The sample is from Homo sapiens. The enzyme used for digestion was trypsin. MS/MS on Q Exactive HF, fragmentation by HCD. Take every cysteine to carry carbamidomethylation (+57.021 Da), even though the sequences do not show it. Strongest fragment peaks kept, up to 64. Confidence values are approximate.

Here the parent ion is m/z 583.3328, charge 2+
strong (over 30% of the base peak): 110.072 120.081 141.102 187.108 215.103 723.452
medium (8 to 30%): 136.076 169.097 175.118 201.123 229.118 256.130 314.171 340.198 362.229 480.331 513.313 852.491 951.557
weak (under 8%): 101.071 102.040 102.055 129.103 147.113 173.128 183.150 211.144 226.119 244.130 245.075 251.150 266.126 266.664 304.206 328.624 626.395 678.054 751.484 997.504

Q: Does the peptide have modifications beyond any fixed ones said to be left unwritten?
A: No.

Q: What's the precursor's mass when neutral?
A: Neutral mass = 2 × (m/z − 1.00728) = 1164.651 Da.

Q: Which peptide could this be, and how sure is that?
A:
1. DVVEPLLRPQ - 0.99

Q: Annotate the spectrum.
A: 101.071 Imm-Q; 102.055 Imm-E; 183.150 int. PL-CO; 187.108 a2; 201.123 int. VE-CO; 211.144 int. PL; 215.103 b2; 226.119 y2-H2O; 229.118 int. VE; 244.130 y2; 314.171 b3; 362.229 y6 2+; 480.331 int. PLLR; 513.313 y4; 626.395 y5; 723.452 y6; 852.491 y7; 951.557 y8

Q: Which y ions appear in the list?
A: y2, y4, y5, y6, y7 and y8.

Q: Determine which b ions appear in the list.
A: b2 and b3.